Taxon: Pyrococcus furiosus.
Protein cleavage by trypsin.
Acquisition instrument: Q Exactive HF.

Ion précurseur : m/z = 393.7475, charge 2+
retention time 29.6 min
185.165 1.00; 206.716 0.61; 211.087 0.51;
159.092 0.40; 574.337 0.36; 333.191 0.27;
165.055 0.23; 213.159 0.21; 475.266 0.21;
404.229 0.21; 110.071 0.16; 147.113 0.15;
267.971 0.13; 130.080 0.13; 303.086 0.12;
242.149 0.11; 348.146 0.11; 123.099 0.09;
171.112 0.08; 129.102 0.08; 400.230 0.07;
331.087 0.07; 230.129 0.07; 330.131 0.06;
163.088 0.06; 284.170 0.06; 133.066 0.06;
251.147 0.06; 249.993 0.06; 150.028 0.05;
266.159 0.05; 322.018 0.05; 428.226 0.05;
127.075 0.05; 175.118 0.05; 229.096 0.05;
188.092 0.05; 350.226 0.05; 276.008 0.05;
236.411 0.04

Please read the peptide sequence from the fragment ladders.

The precursor is at m/z 393.7475, its charge is 2+, and its neutral mass is 785.480 Da.

The y ladder begins at 19.018 (water plus a proton) and is read from the C-terminus:
y1 147.113: +128.095 = K
y2 333.191: +186.078 = W
y3 404.229: +71.038 = A
y4 475.266: +71.037 = A
y5 574.337: +99.071 = V
Step from the last y ion to MH+: 212.15 = maybe L/I + V; order not shown

Result: <gap 212.15>VAAWK, incomplete where a mass is shown.

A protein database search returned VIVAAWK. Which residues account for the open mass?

VI weighs 212.152, for the gap of 212.15.
Its calculated mass is 785.480 Da, and the precursor gives 785.480.

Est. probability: 0.99
Annotated peaks: {"147.113": "y1", "333.191": "y2", "404.229": "y3", "475.266": "y4", "574.337": "y5", "213.159": "b2", "129.102": "y1-H2O", "185.165": "a2", "171.112": "VA internal", "242.149": "VAA internal", "428.226": "VAAW internal", "159.092": "Imm-W"}